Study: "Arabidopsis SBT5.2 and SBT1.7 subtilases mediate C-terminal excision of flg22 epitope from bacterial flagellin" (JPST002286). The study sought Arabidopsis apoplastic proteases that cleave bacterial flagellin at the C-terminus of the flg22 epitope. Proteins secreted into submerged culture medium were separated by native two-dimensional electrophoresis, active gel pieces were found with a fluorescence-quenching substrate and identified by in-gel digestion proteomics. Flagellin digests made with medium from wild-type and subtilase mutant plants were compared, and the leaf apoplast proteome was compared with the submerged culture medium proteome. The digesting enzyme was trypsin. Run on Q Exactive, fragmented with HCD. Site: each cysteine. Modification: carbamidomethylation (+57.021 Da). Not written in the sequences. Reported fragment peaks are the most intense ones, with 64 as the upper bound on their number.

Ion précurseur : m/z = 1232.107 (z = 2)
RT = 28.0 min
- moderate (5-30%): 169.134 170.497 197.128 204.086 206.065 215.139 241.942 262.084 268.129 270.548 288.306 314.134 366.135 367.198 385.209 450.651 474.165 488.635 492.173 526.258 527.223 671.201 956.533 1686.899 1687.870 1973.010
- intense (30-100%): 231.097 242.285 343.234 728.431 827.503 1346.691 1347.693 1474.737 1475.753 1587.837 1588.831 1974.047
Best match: TETCPTSVIQDQFEVSQGLPVK
Probability correct: 0.90
Modifications: only the fixed ones
Bonds covered: 10 of 21
Precursor neutral mass: 2462.199 Da
Fragment ions: 343.234 is y3; 728.431 is y7; 827.503 is y8; 956.533 is y9; 1346.691 is y12; 1474.737 is y13; 1587.837 is y14; 1686.899 is y15; 231.097 is b2; 492.173 is b4; 314.134 is b3-H2O; 474.165 is b4-H2O; 169.134 is PV-CO internal; 197.128 is PV internal; 262.084 is TC internal; 385.209 is PTSV internal; 1347.693 is y12 isotope; 1588.831 is y14 isotope